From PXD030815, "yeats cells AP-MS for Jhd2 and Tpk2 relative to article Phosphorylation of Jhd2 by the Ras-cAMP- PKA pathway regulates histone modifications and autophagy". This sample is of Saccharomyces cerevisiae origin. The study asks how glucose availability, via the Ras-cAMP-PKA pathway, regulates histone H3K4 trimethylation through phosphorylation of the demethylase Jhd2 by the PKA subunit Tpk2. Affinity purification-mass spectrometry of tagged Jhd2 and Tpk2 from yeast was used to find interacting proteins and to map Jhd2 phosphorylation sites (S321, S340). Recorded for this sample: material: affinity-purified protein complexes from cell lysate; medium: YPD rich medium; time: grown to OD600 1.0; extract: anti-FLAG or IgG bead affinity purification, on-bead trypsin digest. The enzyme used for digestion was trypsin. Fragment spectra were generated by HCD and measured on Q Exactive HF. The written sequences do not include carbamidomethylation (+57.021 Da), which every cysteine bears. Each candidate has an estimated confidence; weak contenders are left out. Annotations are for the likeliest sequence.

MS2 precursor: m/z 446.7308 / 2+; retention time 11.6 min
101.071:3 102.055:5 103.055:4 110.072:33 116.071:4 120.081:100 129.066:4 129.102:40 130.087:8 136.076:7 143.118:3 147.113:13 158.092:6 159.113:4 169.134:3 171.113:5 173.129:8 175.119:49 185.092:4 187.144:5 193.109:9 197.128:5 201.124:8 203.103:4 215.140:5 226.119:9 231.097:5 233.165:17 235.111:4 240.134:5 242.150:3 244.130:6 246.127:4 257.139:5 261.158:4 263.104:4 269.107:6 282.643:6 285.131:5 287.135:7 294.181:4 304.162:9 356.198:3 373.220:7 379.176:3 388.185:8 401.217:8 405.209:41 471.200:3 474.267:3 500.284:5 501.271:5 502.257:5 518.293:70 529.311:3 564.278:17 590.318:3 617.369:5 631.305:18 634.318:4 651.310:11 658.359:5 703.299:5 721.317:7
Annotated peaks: 101.071 [a2] | 102.055 [imm(E)] | 129.066 [b2] | 136.076 [imm(Y)] | 158.092 [y1-NH3] | 175.119 [y1] | 242.150 [b3] | 282.643 [y4++] | 287.135 [y2-NH3] | 304.162 [y2] | 564.278 [y4] | 651.310 [y5]
Leading candidate: AGLSPYER
Probability: 98%
Competing matches: nothing close
Calculated monoisotopic mass: 891.4450 Da
Matched intensity: 19%
Backbone bonds with an ion: 5 of 7
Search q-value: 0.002
Measured neutral mass: 891.447 Da
Termini: one end was not made by the enzyme
Order not shown by the fragments: A1-G2, P5-Y6